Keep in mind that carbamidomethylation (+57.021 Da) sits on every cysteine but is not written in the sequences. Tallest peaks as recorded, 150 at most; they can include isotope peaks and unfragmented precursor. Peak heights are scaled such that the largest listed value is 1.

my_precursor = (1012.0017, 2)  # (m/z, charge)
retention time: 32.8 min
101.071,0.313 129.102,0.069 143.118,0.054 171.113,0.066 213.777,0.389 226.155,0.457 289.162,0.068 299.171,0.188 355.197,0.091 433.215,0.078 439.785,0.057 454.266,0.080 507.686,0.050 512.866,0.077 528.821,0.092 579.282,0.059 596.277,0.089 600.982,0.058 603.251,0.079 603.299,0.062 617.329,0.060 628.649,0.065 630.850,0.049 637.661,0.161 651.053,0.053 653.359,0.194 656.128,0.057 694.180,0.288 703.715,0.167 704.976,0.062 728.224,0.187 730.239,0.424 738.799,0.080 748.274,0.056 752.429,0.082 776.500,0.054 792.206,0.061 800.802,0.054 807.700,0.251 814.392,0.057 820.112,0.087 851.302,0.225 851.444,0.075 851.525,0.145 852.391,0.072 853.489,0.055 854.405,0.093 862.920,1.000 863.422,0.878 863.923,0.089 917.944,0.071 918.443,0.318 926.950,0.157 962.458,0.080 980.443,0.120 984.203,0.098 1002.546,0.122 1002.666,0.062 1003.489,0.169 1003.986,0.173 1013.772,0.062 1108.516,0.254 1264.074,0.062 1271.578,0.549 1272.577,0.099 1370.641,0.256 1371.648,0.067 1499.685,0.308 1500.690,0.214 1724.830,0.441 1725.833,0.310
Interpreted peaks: immonium Q at 101.071 | a2 at 143.118 | b2 at 171.113 | PK internal at 226.155 | y3 at 289.162 | b3 at 299.171 | PKE internal at 355.197 | y5 at 433.215 | PKEV internal at 454.266 | y6 at 596.277 | PKEVY internal at 617.329 | b6 at 653.359 | b7 at 752.429 | y14++ at 814.392 | y8 at 852.391 | y15-NH3++ at 854.405 | y15++ at 862.920 | y15++ M+1 at 863.422 | y15++ M+2 at 863.923 | y16-H2O++ at 917.944 | y16-NH3++ at 918.443 | y16++ at 926.950 | y17++ at 962.458 | y9 at 980.443 | precursor-NH3++ at 1003.489 | precursor-NH3++ M+1 at 1003.986 | y10 at 1108.516 | y11 at 1271.578 | y11 M+1 at 1272.577 | y12 at 1370.641 | y12 M+1 at 1371.648 | y13 at 1499.685 | y13 M+1 at 1500.690 | y15 at 1724.830 | y15 M+1 at 1725.833
Potential peptides: {"VAQPKEVYQQQQYGSGGR": "near certain"}
Modified residues: none
Chemical formula: C87H135N27O29
Calculated monoisotopic mass: 2021.9919 Da
Precursor error: -1.5 ppm
Matched intensity: 65%
Organism: Mus musculus
Observed mass: 2021.989 Da

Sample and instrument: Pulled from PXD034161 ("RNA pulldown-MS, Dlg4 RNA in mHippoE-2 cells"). Organism(s): Mus musculus. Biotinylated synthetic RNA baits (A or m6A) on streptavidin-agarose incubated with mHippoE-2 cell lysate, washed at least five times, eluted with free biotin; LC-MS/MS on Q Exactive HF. Recorded for this sample: strain: mHippoE-2; material: hippocampal cell line lysate; extract: RNA pulldown, streptavidin-agarose, biotin elution. The sample was digested using trypsin. Tandem mass spectra were obtained on Q Exactive HF.